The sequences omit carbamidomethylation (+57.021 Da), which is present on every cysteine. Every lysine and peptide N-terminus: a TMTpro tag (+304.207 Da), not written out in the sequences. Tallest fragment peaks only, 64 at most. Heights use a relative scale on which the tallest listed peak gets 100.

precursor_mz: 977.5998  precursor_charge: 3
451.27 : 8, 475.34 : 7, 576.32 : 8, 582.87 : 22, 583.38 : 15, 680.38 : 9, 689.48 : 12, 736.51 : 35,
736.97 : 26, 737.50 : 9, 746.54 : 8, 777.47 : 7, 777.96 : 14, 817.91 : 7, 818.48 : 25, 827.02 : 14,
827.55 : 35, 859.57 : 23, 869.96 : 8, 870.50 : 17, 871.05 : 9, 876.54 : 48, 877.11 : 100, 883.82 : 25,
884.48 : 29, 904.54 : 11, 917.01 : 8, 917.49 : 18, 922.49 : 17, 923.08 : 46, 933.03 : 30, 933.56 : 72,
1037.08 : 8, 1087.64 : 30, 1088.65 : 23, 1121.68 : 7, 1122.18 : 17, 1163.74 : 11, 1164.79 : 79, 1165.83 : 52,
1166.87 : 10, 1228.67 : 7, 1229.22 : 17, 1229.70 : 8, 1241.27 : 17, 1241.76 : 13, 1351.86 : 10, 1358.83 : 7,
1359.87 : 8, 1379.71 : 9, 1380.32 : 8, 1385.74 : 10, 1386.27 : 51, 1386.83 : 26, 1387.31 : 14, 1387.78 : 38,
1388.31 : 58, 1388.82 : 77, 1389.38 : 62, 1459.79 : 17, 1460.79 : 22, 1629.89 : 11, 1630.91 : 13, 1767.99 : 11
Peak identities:
451.27	y1
1164.79	y5
582.87	y5^2
1358.83	y7
736.51	y8^2
922.49	y12^2
1037.08	y14^2
1121.68	y16^2
1229.22	y18^2
475.34	b2
576.32	b3
689.48	b4
746.54	b5
859.57	b6
1087.64	b8
1459.79	b12
1629.89	b14
884.48	b15^2
933.03	b16^2
827.55	b19^3
869.96	y11-H2O^2
777.96	b13-H2O^2
1088.65	b8+i
1165.83	y5+i
1630.91	b14+i
Likeliest peptide: GITIGILDSGIDLGHPALKK (prob. 99%)
PTMs: only the fixed ones
Molecular formula: C115[13C]21H231N27[15N]6O36
Calculated mass: 2929.7786 Da
Error: -0.4 ppm
Intensity explained: 35%
Bonds covered: 12 of 19
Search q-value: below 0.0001
Protein's organism: Streptomyces formicae
Neutral mass: 2929.778 Da
Stretches of unproven order: G1-I2, L7-D8, S9-D12, A17-K19

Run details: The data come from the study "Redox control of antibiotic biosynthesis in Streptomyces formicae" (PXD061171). Material from Streptomyces formicae was analysed. Experimental condition: material: whole-cell biomass; medium: SFM agar; time: 5 days growth. Cleavage enzyme: trypsin. Tandem mass spectra were obtained on Orbitrap Eclipse by means of CID fragmentation. Fragment m/z values are accurate only to about 0.5.